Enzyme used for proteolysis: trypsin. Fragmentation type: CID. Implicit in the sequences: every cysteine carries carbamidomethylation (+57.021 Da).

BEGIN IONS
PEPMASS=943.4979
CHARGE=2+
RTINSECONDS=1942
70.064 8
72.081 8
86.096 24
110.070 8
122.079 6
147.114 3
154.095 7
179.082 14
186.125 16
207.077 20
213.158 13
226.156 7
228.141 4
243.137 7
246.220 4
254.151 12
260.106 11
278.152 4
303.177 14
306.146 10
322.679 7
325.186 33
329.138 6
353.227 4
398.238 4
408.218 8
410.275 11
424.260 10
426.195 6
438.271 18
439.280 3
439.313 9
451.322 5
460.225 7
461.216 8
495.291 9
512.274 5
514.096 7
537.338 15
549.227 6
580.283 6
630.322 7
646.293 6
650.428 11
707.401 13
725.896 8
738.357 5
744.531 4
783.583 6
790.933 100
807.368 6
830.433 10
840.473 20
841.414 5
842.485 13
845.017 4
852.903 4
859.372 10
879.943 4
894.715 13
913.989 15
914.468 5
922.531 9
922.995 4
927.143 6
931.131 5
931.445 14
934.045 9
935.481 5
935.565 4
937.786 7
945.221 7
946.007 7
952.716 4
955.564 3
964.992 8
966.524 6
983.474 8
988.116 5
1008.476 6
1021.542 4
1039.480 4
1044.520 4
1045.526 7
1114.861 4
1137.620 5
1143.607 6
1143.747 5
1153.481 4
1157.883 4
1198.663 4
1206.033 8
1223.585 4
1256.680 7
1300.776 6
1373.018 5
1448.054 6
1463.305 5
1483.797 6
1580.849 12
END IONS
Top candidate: [+43.0058]-YVPGVALVLGFSEAHQR (good, 90%)
Formula: C86H132N24O24 | Precursor error: -1.8 ppm | Share of listed intensity explained: 44%
Marked peaks:
  303.177 y2
  931.445 y8
  1044.520 y9
  1143.607 y10
  1256.680 y11
  1483.797 y14
  1580.849 y15
  790.933 y15(2+)
  840.473 y16(2+)
  207.077 b1
  306.146 b2
  460.225 b4
  630.322 b6
  842.485 b8
  955.564 b9
  179.082 a1
  278.152 a2
  254.151 int VPG
  325.186 int PGVA
  438.271 int PGVAL
  537.338 int PGVALV
  70.064 P immonium
  72.081 V immonium
  86.096 L/I immonium
  110.070 H immonium